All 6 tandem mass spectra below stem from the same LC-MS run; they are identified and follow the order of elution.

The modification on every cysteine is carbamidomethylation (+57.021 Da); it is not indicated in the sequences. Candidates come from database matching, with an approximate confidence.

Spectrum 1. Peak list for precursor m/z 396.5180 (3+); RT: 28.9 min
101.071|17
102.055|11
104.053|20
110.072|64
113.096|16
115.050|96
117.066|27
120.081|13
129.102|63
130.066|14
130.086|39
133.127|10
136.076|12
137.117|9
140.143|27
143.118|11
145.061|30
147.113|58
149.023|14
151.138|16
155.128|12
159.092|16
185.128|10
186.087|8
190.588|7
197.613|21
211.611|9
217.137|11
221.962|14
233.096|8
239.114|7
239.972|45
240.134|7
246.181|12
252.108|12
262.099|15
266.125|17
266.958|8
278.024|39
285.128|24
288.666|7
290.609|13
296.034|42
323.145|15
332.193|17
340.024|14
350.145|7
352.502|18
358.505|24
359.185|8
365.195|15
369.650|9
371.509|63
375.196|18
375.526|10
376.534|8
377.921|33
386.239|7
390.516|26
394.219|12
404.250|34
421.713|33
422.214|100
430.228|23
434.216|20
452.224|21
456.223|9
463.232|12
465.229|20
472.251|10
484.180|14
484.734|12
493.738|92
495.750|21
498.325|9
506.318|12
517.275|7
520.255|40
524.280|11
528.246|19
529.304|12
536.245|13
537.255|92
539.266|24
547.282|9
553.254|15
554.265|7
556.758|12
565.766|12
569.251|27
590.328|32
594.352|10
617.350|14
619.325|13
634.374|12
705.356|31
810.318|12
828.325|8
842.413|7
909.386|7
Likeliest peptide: GGSGSHN[+0.9840]WGTVK
Certainty: confident, 99%
Also possible: none
Order not fixed by the main ion series: G9-T10
What each peak is: Imm-H 110.072; b2 115.050; y1-H2O 129.102; y1-NH3 130.086; y1 147.113; Imm-W 159.092; b6-H2O 2+ 233.096; y2 246.181; b7-H2O 2+ 290.609; y10 3+ 358.505; y4-H2O 386.239; precursor-H2O 3+ 390.516; y4 404.250; y7 2+ 421.713; y8-H2O 2+ 456.223; y8 2+ 465.229; y9-H2O 2+ 484.734; y9 2+ 493.738; y10-H2O 2+ 528.246; y10 2+ 537.255; y11-H2O 2+ 556.758; y11 2+ 565.766; y5 590.328; y6 705.356; y7 842.413

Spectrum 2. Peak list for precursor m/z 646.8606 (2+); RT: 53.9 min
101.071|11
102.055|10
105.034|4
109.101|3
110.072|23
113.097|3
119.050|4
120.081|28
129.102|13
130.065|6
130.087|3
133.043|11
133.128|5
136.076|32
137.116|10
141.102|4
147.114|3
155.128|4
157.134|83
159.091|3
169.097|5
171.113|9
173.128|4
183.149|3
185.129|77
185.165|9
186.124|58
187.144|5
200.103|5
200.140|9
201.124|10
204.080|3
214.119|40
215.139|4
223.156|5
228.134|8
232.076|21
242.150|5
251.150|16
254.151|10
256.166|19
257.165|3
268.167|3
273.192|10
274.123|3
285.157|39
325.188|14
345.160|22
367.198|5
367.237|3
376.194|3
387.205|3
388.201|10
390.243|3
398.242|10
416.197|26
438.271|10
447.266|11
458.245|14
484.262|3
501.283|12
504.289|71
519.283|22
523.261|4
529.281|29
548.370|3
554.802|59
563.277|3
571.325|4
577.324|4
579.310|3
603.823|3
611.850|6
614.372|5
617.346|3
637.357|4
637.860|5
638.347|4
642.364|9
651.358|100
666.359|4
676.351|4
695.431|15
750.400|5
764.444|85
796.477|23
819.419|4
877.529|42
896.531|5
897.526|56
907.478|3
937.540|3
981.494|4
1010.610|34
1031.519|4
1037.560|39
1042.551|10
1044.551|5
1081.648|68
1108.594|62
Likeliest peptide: AIACLLFGGSRK
Certainty: confident, 99%
Also possible: none
Order not fixed by the main ion series: A1-I2, S10-R11
What each peak is: Imm-F 120.081; y1-H2O 129.102; y1-NH3 130.087; Imm-C(cam) 133.043; y1 147.114; a2 157.134; b2 185.129; internal AC-CO 204.080; internal AC 232.076; b3 256.166; internal CL 274.123; internal IAC 345.160; internal CLL 387.205; a4 388.201; y3 390.243; b4 416.197; y4 447.266; internal IACL 458.245; a5 501.283; y5 504.289; y9 2+ 519.283; b5 529.281; y10 2+ 554.802; a6 614.372; precursor-H2O 2+ 637.860; precursor-NH3 2+ 638.347; b6 642.364; y6 651.358; y7 764.444; y8 877.529; y9 1037.560; y10 1108.594

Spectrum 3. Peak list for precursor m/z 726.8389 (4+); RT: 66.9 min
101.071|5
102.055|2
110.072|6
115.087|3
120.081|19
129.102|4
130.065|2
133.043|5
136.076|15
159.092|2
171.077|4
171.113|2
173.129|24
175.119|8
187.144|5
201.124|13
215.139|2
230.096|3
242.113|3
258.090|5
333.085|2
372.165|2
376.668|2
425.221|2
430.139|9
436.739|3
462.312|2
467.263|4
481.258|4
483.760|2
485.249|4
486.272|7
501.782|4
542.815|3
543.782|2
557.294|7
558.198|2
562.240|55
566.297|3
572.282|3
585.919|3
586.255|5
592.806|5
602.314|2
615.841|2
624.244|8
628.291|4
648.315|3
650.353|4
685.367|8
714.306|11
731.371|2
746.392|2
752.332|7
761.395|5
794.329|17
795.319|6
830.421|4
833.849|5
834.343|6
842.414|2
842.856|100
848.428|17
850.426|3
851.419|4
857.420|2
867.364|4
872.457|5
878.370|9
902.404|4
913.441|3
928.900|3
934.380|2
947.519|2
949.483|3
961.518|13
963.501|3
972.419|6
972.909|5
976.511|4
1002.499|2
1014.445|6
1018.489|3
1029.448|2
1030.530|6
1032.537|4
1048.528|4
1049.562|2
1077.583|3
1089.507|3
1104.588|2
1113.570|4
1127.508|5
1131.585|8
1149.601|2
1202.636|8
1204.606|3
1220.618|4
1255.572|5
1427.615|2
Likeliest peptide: TVSFHLYISTAPCGDGALFDKSCSDR
Certainty: confident, 99%
Also possible: none
Order not fixed by the main ion series: T1-V2, S3-H5, G14-D15, G16-A17, S22-D25
What each peak is: Imm-H 110.072; Imm-F 120.081; Imm-C(cam) 133.043; Imm-Y 136.076; a2 173.129; y1 175.119; b2 201.124; internal PC-CO 230.096; internal PC 258.090; internal CGD 333.085; internal SFH 372.165; y6 2+ 376.668; internal PCGD 430.139; b8 2+ 481.258; internal SFHL 485.249; internal PCGDGA 558.198; y15 3+ 562.240; b10-H2O 2+ 566.297; b5 572.282; y16 3+ 585.919; y16 3+ iso1 586.255; y5 624.244; y11 2+ 628.291; b12-H2O 2+ 650.353; b6 685.367; y13 2+ 714.306; y6 752.332; y14 2+ 794.329; b7-H2O 830.421; y15-H2O 2+ 833.849; y15-NH3 2+ 834.343; y15 2+ 842.856; b7 848.428; y7 867.364; y16 2+ 878.370; y17 2+ 928.900; b8 961.518; y18 2+ 972.419; y8 1014.445; b9-H2O 1030.530; b9 1048.528; y9 1127.508; b10-H2O 1131.585; b10 1149.601; b11-H2O 1202.636; b11 1220.618; y11 1255.572; y13 1427.615

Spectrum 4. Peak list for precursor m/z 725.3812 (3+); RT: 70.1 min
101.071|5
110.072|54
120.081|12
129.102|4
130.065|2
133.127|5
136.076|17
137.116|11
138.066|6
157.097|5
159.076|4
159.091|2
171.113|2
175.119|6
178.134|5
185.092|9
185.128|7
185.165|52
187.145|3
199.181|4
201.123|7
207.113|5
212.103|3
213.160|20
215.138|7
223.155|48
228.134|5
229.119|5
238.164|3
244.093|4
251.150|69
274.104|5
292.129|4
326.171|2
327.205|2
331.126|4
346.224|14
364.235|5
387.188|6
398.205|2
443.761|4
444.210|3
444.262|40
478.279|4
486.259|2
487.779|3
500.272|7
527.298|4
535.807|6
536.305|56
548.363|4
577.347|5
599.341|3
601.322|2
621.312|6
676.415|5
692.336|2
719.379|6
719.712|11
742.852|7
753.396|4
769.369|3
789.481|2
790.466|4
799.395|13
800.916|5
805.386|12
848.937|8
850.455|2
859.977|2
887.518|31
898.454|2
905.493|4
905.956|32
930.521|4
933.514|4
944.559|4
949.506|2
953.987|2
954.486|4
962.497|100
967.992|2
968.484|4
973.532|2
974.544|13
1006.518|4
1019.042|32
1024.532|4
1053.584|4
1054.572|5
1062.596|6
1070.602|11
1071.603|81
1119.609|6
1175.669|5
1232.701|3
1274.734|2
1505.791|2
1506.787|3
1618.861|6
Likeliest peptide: HLLNVINENFGTLAFCRR
Certainty: probable, 90%
Also possible: none
Order not fixed by the main ion series: N7-E8, N9-R17
What each peak is: Imm-H 110.072; Imm-F 120.081; internal GT 159.076; y1 175.119; internal LA 185.128; internal VI-CO 185.165; internal TL-CO 187.145; internal VI 213.160; internal TL 215.138; a2 223.155; internal LN 228.134; internal NE 244.093; b2 251.150; internal LNV 327.205; b3-H2O 346.224; b3 364.235; b4 478.279; b5 577.347; y10 2+ 621.312; y5-NH3 692.336; precursor-H2O 3+ 719.379; precursor-NH3 3+ 719.712; y12 2+ 742.852; y13 2+ 799.395; y14 2+ 848.937; y15 2+ 905.956; b8 933.514; y16-NH3 2+ 953.987; y16-NH3 2+ iso1 954.486; y16 2+ 962.497; y17 2+ 1019.042

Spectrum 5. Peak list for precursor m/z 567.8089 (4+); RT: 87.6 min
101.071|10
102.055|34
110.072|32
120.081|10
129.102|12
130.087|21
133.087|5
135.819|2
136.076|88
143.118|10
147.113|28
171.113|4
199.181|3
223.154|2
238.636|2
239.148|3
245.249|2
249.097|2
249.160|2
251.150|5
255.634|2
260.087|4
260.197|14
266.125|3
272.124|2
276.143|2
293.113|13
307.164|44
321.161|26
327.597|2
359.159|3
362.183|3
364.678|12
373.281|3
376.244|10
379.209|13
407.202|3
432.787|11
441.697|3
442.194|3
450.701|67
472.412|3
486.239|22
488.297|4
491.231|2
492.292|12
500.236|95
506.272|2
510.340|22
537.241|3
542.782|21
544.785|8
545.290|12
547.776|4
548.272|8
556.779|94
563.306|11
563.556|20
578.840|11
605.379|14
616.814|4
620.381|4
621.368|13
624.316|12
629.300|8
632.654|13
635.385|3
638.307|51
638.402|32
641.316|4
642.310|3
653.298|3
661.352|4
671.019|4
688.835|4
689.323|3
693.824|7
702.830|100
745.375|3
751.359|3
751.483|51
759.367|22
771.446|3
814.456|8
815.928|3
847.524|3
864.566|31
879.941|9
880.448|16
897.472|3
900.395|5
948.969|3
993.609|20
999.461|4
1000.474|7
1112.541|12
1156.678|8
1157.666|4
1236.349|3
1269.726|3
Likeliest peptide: YRSPHSGDVLYELLQHILK
Certainty: confident, 99%
Also possible: none
Order not fixed by the main ion series: Y1-S3, P4-H5, G7-D8
What each peak is: Imm-Q 101.071; Imm-E 102.055; Imm-H 110.072; y1-H2O 129.102; y1-NH3 130.087; Imm-Y 136.076; y1 147.113; internal HI-CO 223.154; internal HI 251.150; internal SGD 260.087; y2 260.197; internal QH 266.125; internal GDV 272.124; internal YE 293.113; b5 2+ 321.161; internal SGDV 359.159; b6 2+ 364.678; y3 373.281; y6 2+ 376.244; a3 379.209; b3 407.202; y7 2+ 432.787; b8-H2O 2+ 441.697; b8 2+ 450.701; y8-H2O 2+ 488.297; b9-H2O 2+ 491.231; internal LLQH 492.292; b9 2+ 500.236; y4 510.340; b10-H2O 2+ 547.776; b10 2+ 556.779; precursor-H2O 4+ 563.306; precursor-NH3 4+ 563.556; y9 2+ 578.840; y5-NH3 621.368; b11-H2O 2+ 629.300; b16 3+ 632.654; y10 2+ 635.385; b11 2+ 638.307; y5 638.402; b5 641.316; b12-H2O 2+ 693.824; b12 2+ 702.830; y6 751.483; b13 2+ 759.367; y14 2+ 814.456; y7 864.566; b15 2+ 879.941; b15 2+ iso1 880.448; b8 900.395; y8 993.609; b9 999.461; b10 1112.541; y9 1156.678

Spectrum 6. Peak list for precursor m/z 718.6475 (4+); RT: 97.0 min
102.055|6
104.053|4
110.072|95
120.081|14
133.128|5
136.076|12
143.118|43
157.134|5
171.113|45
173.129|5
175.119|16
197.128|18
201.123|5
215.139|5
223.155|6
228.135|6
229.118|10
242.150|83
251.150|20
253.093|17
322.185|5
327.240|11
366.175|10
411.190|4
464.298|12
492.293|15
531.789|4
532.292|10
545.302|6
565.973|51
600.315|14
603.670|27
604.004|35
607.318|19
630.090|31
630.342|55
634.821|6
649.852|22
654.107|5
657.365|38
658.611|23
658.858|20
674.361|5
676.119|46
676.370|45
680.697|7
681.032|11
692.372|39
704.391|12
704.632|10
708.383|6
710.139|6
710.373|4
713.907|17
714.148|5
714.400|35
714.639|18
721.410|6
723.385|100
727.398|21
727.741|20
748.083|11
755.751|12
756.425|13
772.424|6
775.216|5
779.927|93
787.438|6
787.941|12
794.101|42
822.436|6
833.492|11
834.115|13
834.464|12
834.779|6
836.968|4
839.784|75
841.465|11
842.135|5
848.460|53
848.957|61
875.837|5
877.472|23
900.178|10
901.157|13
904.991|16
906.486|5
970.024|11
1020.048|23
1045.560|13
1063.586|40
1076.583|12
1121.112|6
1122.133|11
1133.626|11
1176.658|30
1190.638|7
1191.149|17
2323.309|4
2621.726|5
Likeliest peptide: GLALHDILTEIHLFVHRVDFPSSVR
Certainty: confident, 99%
Also possible: none
Order not fixed by the main ion series: T9-E10, R17-D19, P21-V24
What each peak is: Imm-E 102.055; Imm-H 110.072; Imm-F 120.081; a2 143.118; b2 171.113; y1 175.119; internal LT-H2O 197.128; internal DI-CO 201.123; internal LT 215.139; internal LH-CO 223.155; internal DI 229.118; b3 242.150; internal LH 251.150; internal HD 253.093; internal ALH 322.185; internal LHD 366.175; a5 464.298; b5 492.293; y9 2+ 531.789; b10 2+ 532.292; y5 545.302; y14 3+ 565.973; y10 2+ 600.315; y15 3+ 603.670; b16 3+ 604.004; b6 607.318; y11 2+ 649.852; b12 2+ 657.365; y6-H2O 674.361; y23 4+ 676.119; y23 4+ iso1 676.370; y6 692.372; y24 4+ 704.391; b13 2+ 713.907; precursor-H2O 4+ 714.148; y12 2+ 723.385; b19 3+ 727.398; y19 3+ 755.751; y13 2+ 779.927; b14 2+ 787.438; y20 3+ 794.101; b8 833.492; b15 2+ 836.968; y21 3+ 839.784; y14 2+ 848.460; y14 2+ iso1 848.957; y22 3+ 877.472; y23 3+ 901.157; y15 2+ 904.991; y17 2+ 1020.048; b10-H2O 1045.560; b10 1063.586; y18 2+ 1076.583; b11 1176.658; y20 2+ 1190.638; y20 2+ iso1 1191.149

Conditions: Species sampled: Homo sapiens. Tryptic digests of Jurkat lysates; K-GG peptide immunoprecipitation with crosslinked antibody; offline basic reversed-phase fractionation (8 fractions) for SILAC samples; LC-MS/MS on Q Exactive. Sample details: strain: Jurkat; extract: K-GG peptide immunoprecipitation; method: SILAC triple labelling (light/medium/heavy), basic reversed-phase fractionation; fraction: basic reversed-phase fraction 6. Cleaved with trypsin. Fragmentation = HCD.